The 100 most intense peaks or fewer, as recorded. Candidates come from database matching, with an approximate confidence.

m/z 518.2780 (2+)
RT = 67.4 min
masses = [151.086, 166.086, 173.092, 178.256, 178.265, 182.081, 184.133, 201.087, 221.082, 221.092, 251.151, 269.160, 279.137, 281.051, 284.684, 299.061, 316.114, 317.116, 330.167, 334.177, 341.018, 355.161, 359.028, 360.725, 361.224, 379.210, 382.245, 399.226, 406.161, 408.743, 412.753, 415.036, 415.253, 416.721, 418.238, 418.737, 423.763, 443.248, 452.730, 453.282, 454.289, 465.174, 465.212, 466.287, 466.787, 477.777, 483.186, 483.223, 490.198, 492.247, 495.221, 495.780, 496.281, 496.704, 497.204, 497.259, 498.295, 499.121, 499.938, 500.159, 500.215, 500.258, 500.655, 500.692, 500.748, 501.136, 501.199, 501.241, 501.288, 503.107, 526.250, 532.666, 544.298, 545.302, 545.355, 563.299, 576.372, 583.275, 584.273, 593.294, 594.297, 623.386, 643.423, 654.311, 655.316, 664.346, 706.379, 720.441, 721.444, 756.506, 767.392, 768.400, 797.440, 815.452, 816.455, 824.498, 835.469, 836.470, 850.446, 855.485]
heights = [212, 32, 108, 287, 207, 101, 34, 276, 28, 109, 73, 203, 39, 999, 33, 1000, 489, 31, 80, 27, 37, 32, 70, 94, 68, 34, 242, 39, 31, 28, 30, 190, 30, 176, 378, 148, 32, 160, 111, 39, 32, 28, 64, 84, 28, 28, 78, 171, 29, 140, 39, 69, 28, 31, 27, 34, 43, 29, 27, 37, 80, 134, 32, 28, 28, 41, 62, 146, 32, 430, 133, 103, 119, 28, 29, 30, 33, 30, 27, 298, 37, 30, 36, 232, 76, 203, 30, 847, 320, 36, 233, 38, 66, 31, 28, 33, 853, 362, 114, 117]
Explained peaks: a2 at 173.092; b2 at 201.087; y2-H2O at 251.151; y2 at 269.160; b3 at 316.114; b3 isotope at 317.116; y7++ at 360.725; y7++ isotope at 361.224; internal-GAIH at 379.210; y3 at 382.245; y8++ at 418.238; y8++ isotope at 418.737; b9++ at 452.730; y4 at 453.282; b5 at 526.250; b6 at 583.275; y6 at 623.386; b7 at 654.311; b7 isotope at 655.316; y7 at 720.441; y7 isotope at 721.444; b8 at 767.392; b8 isotope at 768.400; y8 at 835.469; y8 isotope at 836.470
Peptide: AEDPLGAIHL
Match probability: 99%
Formula: C46H74N12O15; Theoretical neutral mass: 1034.5397 Da; Mass error: +1.7 ppm; Intensity explained: 42%; Source protein: Pleckstrin (PLEK, P08567); Residues: 283-292; Observed mass: 1034.541 Da

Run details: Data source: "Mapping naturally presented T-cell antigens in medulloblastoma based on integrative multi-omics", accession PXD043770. Sample source (organism): Homo sapiens. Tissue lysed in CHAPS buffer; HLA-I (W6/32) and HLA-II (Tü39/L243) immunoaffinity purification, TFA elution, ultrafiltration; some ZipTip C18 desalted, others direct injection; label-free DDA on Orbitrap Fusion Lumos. Recorded for this sample: material: brain tumor tissue; clinical group: medulloblastoma; extract: HLA class I immunoprecipitation (W6/32). Digestion protocol: none (no protease). Instrument: Orbitrap Fusion Lumos, CID.